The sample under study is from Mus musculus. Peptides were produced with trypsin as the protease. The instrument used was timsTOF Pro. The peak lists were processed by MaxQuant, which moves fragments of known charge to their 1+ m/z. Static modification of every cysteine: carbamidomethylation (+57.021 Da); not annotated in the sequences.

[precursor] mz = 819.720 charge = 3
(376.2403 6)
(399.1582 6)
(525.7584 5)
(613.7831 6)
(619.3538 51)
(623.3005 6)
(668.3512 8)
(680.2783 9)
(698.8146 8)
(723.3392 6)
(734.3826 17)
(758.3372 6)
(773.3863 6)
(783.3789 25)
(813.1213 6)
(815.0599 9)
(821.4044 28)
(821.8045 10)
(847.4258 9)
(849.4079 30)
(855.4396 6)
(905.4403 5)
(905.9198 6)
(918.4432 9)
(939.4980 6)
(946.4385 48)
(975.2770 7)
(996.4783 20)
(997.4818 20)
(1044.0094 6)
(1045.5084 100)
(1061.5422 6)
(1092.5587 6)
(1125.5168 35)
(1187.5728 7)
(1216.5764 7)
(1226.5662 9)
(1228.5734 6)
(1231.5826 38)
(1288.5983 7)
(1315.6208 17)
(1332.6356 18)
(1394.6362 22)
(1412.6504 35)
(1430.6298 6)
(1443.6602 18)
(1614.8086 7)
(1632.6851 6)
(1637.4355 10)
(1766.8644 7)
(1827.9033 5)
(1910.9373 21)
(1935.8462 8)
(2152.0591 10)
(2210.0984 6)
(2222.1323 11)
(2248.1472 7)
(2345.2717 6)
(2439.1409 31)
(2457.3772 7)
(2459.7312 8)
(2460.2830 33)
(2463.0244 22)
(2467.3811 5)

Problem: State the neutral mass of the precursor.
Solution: Computed: 2456.138 Da. Method: (m/z − 1.00728) × 3.

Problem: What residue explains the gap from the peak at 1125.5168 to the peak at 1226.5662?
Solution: With a residue mass of 101.0477, threonine (T) matches the gap of 101.0494.

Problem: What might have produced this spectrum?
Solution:
1. HNIVFGDYVWTEFDDPFLSR 99%

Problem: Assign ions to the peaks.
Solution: 613.7831 [y10 2+], 619.3538 [y5], 668.3512 [b6], 734.3826 [y6], 783.3789 [b7], 849.4079 [y7], 918.4432 [a8], 946.4385 [b8], 996.4783 [y8], 997.4818 [y8 13C], 1045.5084 [b9], 1125.5168 [y9], 1226.5662 [y10], 1231.5826 [b10], 1315.6208 [b11-NH3], 1332.6356 [b11], 1394.6362 [y11-H2O], 1412.6504 [y11], 1443.6602 [b12-H2O], 1935.8462 [b16]

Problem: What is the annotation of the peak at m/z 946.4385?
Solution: You are looking at b8 at m/z 946.4385, which corresponds to the first 8 residues (HNIVFGDY), charge 1+.